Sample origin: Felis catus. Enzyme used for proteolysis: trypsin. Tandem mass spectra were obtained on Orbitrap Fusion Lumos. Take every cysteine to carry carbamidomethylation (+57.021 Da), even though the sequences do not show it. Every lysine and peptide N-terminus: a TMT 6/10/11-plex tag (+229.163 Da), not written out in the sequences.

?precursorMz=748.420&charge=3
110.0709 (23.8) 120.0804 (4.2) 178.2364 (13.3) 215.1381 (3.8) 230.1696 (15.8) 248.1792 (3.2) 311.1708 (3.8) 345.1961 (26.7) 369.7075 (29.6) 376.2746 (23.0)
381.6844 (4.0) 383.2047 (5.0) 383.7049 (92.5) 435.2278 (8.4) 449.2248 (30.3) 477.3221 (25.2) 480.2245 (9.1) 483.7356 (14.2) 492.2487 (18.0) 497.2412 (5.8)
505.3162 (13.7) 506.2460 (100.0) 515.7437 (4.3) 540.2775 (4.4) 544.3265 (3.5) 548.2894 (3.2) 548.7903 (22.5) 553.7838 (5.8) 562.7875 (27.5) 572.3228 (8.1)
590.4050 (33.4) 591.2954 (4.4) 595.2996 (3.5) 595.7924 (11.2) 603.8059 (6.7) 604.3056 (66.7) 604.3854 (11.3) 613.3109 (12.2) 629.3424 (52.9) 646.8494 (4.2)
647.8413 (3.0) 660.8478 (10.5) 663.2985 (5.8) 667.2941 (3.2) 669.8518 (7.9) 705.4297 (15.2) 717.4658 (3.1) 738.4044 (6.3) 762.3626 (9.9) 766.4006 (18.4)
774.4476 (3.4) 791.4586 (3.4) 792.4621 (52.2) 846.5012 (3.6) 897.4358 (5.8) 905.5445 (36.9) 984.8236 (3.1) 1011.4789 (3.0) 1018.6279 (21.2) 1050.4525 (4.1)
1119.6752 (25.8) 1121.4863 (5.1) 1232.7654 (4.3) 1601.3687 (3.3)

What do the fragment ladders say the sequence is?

The precursor appears at m/z 748.420 with charge 3+; its neutral mass is 2242.238 Da.

y series from the C-terminal end, starting value H2O + H+ (19.018):
y1 376.2746: +357.2568 = K(+229.16)
y2 477.3221: +101.0475 = T
y3 590.4050: +113.0829 = L/I
y4 705.4297: +115.0247 = D
y5 792.4621: +87.0324 = S
y6 905.5445: +113.0824 = L/I
y7 1018.6279: +113.0834 = L/I
y8 1119.6752: +101.0473 = T
y9 1232.7654: +113.0902 = L/I
Beyond the last y ion, up to the whole peptide (MH+): 1010.48 = an unread stretch

The b ladder begins at 1.007 (a proton) and is read from the N-terminus:
b1 345.1961: +344.1888 = a mass that would fit D, after taking off the terminal +229.16
b? 572.3228: +227.1267 = possibly A + R, or L/I + N, or Q + V (order not shown)
b? 629.3424: +57.0196 = G
b? 766.4006: +137.0582 = H
b? 897.4358: +131.0352 = M
b? 1011.4789: +114.0431 = N

These steps get as far as <gap 344.1888><gap 227.1267>GHMNLTLLSDLTK, leaving the gaps open. Leu and Ile weigh the same, so both are written L.

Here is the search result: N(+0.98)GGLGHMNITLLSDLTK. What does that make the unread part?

- (+229.16)-N(+0.98): calculated 344.190, observed 344.1888
- GGL: calculated 227.127, observed 227.1267
Its calculated mass is 2242.240 Da, and the precursor gives 2242.238.

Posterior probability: 99%
What each peak is: 110.0709 = immonium H, 215.1381 = int. IT, 230.1696 = whole tag, 345.1961 = b1, 376.2746 = y1, 383.7049 = b6^2+, 449.2248 = b7^2+, 477.3221 = y2, 497.2412 = b8-H2O^2+, 506.2460 = b8^2+, 544.3265 = a4, 553.7838 = b9-H2O^2+, 562.7875 = b9^2+, 572.3228 = b4, 590.4050 = y3, 604.3056 = b10-H2O^2+, 613.3109 = b10^2+, 629.3424 = b5, 660.8478 = b11-H2O^2+, 669.8518 = b11^2+, 705.4297 = y4, 738.4044 = a6, 766.4006 = b6, 774.4476 = y5-H2O, 792.4621 = y5, 897.4358 = b7, 905.5445 = y6, 1011.4789 = b8, 1018.6279 = y7, 1119.6752 = y8, 1232.7654 = y9